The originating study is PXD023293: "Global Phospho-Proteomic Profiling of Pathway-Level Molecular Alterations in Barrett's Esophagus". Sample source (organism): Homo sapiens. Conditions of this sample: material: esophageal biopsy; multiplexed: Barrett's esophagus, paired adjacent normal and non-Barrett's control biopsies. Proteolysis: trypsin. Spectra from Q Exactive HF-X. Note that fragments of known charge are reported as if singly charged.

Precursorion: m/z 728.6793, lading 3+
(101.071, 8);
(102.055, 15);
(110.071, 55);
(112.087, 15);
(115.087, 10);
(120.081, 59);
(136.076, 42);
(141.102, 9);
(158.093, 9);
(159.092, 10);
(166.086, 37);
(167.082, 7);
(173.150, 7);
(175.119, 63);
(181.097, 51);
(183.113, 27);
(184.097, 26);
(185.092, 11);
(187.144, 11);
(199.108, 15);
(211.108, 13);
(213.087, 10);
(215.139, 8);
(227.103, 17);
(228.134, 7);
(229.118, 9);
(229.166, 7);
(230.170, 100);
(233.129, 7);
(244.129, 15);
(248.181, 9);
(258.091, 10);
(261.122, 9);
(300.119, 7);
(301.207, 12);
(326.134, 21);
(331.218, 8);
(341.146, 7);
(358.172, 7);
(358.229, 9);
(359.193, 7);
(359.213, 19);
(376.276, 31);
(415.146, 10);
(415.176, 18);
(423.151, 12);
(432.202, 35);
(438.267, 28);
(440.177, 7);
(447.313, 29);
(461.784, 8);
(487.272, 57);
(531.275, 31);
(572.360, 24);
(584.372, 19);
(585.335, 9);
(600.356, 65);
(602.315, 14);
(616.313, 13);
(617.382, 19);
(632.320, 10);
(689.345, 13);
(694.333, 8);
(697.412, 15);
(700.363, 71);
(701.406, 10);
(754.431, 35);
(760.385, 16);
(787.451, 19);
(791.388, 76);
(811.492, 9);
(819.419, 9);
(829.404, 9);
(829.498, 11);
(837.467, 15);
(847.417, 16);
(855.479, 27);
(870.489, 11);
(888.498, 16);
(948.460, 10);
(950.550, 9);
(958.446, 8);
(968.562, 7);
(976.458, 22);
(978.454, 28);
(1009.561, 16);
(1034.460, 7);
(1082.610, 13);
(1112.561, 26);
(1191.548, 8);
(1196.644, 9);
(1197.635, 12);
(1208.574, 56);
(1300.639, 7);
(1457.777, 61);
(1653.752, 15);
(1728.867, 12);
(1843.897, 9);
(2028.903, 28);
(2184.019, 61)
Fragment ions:
y1: 175.119
y2: 331.218
y6: 819.419
y9: 1208.574
y14: 1653.752
b2: 531.275
b3: 602.315
b4: 689.345
b5: 760.385
b6: 847.417
b7: 976.458
y1-NH3: 158.093
y9-NH3: 1191.548
b6-H2O: 829.404
b7-H2O: 958.446
a7: 948.460
parent: 2184.019
imm E: 102.055
imm R-NH3: 112.087
imm Y: 136.076
imm W: 159.092
intact tag: 230.170
First choice: [+229.1629]-WDASASEPEYMEEVRR (prob. 99%)
Formula: C91[13C]4H143N24[15N]O32S; Theoretical neutral mass: 2183.0156 Da; Explained intensity: 27%; Bond coverage: 9 of 15; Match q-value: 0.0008; Protein's organism: Homo sapiens; Neutral mass: 2183.016 Da